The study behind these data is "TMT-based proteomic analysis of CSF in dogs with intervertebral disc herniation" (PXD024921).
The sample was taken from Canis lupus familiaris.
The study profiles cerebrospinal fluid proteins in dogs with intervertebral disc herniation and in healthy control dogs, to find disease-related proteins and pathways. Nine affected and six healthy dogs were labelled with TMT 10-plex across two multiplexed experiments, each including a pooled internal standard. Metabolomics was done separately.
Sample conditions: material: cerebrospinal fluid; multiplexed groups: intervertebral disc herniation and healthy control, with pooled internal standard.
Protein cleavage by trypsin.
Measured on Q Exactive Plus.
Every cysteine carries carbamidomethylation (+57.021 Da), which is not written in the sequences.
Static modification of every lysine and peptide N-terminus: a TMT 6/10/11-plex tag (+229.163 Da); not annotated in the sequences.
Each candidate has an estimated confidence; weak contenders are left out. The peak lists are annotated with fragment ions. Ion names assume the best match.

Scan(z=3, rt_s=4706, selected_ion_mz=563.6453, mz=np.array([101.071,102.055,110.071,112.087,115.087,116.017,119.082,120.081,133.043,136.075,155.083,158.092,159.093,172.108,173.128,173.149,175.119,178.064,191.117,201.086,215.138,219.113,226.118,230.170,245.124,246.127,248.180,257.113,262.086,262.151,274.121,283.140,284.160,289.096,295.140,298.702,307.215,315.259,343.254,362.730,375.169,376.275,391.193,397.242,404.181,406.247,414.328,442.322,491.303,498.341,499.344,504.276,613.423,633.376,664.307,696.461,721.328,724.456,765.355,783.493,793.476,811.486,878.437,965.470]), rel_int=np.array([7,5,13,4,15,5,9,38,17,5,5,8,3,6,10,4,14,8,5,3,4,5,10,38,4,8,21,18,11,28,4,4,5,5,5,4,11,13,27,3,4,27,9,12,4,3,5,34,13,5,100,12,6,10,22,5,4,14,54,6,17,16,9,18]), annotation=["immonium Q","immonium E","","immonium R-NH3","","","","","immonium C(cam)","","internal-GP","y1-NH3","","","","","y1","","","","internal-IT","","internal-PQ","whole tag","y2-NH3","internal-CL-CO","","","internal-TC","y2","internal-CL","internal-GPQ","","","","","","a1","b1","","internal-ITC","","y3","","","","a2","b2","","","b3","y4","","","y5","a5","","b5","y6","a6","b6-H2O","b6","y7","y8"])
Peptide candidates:
1. LVGPQSITCLESR [0.99]
Elemental formula: C69[13C]4H126N19[15N]O23S
Bonds covered: 11 of 12
Precursor neutral mass: 1687.914 Da
Stretches of unproven order: P4-Q5